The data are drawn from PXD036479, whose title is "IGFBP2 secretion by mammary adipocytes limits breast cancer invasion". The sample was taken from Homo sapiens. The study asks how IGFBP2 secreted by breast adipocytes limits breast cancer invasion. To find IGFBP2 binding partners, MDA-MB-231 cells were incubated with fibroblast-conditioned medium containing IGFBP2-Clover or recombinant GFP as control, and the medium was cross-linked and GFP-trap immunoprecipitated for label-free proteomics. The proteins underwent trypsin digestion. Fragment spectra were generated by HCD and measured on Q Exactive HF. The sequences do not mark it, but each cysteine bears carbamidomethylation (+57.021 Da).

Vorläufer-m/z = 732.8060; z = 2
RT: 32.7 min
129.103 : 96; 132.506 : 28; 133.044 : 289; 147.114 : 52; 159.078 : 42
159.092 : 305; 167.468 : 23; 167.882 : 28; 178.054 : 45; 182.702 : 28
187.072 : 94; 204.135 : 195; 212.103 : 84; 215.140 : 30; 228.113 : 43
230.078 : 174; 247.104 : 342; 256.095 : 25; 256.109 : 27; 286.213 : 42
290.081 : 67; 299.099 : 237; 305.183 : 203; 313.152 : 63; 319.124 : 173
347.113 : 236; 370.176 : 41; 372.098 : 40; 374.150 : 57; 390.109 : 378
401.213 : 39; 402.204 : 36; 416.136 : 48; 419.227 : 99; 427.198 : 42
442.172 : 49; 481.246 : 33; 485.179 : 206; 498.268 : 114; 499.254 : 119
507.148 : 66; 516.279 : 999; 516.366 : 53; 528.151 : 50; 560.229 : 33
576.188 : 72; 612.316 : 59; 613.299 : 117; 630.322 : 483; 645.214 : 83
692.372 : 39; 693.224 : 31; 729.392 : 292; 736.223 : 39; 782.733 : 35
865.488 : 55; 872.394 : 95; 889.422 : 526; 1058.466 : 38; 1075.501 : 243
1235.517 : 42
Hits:
#1 [Carbamyl]-GECWCVNPNTGK | 90%
Modifications: carbamylation on the N-terminus
Monoisotopic mass: 1463.5922 Da
Precursor error: +3.6 ppm
Backbone bonds with an ion: 10 of 11
Taxon: Homo sapiens
Measured neutral mass: 1463.597 Da
Fragment annotation: y5 (516.28) | y8 (889.42) | y6 (630.32) | b3 (390.11) | imm(W) (159.09) | y7 (729.39) | imm(C(cam)) (133.04) | y9 (1075.50) | y3 (305.18) | y2 (204.14) | b2 (230.08) | y5-17 (499.25) | y6-17 (613.30) | y5-18 (498.27) | y4 (419.23) | y1-18 (129.10) | y8-17 (872.39) | int(NP) (212.10) | b4 (576.19) | int(EC) (290.08) | int(CWC) (507.15) | int(PNT) (313.15) | y6-18 (612.32) | int(CVN) (374.15) | y1 (147.11) | int(TG) (159.08) | int(NPNT) (427.20) | int(PNTG) (370.18) | b3-18 (372.10) | y4-18 (401.21) | b5 (736.22) | y9-17 (1058.47) | y4-17 (402.20) | int(WCVN) (560.23)